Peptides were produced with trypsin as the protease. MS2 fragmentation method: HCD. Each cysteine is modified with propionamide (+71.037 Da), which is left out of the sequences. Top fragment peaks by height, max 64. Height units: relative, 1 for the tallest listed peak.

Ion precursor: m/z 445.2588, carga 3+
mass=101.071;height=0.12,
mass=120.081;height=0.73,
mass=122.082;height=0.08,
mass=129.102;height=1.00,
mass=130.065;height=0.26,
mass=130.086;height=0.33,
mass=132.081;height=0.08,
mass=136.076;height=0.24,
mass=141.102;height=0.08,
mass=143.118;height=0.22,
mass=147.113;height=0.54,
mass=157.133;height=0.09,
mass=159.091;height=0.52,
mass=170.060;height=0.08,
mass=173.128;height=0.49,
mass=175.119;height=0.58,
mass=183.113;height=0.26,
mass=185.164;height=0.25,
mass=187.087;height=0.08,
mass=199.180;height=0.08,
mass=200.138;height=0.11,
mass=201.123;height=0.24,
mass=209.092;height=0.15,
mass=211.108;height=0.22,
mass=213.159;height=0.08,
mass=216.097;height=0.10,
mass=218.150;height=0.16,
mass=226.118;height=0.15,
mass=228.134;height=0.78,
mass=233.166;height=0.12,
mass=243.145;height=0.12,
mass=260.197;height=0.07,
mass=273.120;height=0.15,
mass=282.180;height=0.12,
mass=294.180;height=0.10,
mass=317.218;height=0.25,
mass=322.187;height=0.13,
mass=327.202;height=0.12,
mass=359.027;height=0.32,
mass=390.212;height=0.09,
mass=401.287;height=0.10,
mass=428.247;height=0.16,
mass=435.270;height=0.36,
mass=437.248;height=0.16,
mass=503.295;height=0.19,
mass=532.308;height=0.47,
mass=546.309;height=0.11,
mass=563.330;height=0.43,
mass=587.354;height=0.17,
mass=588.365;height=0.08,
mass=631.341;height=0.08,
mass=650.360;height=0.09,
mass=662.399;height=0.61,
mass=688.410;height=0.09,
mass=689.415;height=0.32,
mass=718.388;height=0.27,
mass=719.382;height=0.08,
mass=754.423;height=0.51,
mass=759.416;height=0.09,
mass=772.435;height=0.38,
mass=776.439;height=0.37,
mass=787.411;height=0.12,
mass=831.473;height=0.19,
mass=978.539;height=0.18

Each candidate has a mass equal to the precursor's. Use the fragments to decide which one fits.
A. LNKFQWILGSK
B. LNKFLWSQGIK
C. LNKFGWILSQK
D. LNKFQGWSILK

B, which is LNKFLWSQGIK. Per candidate, the matched b and y ions number 5 for A, 9 for B, 6 for C and 6 for D.

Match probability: 0.99
Ion assignments:
101.07	immonium Q
120.08	immonium F
129.10	y1-H2O
130.09	y1-NH3
147.11	y1
159.09	immonium W
200.14	a2
211.11	b2-NH3
228.13	b2
243.15	b4-H2O++
260.20	y2
273.12	SQG internal
317.22	y3
390.21	NKF internal
428.25	y4-NH3
503.30	b4
532.31	y5
718.39	y6
831.47	y7
978.54	y8
Likely co-fragmented peptide: LNVQIFR, 2+, precursor 445.27. Ions: y1 175.12, y2 322.19, b3 327.20, y3 435.27, y4 563.33, y5 662.40, y6 776.44